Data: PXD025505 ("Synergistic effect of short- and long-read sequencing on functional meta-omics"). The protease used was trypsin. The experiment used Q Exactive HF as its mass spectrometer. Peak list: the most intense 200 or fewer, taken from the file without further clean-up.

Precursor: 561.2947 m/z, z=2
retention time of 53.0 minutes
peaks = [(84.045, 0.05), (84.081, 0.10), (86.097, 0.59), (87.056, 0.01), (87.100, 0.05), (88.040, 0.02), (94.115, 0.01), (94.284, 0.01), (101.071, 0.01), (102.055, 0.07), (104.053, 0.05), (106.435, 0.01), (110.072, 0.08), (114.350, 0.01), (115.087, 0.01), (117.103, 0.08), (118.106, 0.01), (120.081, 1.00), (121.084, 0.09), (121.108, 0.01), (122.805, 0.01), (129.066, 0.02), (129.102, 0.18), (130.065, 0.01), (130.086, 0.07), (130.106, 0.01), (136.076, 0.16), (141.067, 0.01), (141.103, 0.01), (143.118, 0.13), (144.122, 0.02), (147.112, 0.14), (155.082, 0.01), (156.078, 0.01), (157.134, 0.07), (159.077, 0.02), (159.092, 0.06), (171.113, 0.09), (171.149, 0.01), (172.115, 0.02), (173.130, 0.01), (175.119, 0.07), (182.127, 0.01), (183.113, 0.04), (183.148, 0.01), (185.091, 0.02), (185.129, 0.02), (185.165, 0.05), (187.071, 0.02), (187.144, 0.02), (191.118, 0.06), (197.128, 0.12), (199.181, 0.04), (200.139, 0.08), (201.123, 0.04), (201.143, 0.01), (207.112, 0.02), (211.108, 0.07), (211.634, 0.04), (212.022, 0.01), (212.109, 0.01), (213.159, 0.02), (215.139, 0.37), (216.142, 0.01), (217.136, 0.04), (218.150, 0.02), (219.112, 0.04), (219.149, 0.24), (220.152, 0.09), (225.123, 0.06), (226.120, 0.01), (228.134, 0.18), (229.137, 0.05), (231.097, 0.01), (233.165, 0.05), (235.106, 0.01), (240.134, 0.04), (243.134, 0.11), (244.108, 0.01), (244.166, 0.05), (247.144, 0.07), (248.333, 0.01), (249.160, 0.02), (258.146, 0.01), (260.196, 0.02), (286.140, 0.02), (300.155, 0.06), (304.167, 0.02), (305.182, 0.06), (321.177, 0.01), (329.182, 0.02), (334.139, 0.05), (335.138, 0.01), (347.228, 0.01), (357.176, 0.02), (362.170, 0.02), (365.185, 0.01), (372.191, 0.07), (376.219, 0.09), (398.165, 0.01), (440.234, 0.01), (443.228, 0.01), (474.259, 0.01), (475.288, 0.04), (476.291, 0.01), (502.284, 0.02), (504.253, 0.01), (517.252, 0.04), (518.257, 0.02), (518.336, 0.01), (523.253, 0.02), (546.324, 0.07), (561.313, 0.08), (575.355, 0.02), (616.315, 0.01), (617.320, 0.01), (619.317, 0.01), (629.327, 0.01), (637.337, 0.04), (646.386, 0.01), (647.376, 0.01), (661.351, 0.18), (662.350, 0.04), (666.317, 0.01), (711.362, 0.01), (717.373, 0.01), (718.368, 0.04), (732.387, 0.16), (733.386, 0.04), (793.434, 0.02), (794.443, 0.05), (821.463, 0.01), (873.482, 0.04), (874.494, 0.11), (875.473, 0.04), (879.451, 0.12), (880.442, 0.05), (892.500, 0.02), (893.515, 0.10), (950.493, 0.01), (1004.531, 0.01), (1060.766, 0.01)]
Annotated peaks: 147.112 y1 +K | 218.150 y2 +A | 305.182 y3 +S | 376.219 y4 +A | 475.288 y5 +V | 546.324 y6 +A | 661.351 y7 +D | 732.387 y8 +A | 879.451 y9 +F | 440.234 y9 2+ | 243.134 b2 +EL | 129.102 y1-H2O | 130.086 y1-NH3 | 200.139 y2-H2O | 201.123 y2-NH3 | 225.123 b2-H2O | 372.191 b3-H2O | 443.228 b4-H2O | 102.055 a1 | 215.139 a2 | 141.067 int. AS-H2O | 143.118 int. AV-CO | 159.077 int. AS | 171.113 int. AV | 187.071 int. AD | 191.118 int. FA-CO | 219.112 int. FA | 240.134 int. VAS-H2O | 258.146 int. VAS | 286.140 int. DAV | 329.182 int. AVAS | 334.139 int. FAD | 357.176 int. ADAV | 84.045 imm. E-H2O | 84.081 imm. K-NH3 | 86.097 imm. L/I | 88.040 imm. D | 120.081 imm. F | 87.100 imm. L/I 13C | 121.084 imm. F 13C | 130.106 y1-H2O 13C | 144.122 int. AV-CO 13C | 172.115 int. AV 13C | 201.143 y2-H2O 13C | 216.142 a2 13C | 476.291 y5 13C | 662.350 y7 13C | 733.386 y8 13C
Rank 1: ELFADAVASAK
Match confidence: 0.99
Mods: none
Precursor error: -1.4 ppm
Intensity explained: 59%
Backbone bonds with an ion: 9 of 10
Observed mass: 1120.575 Da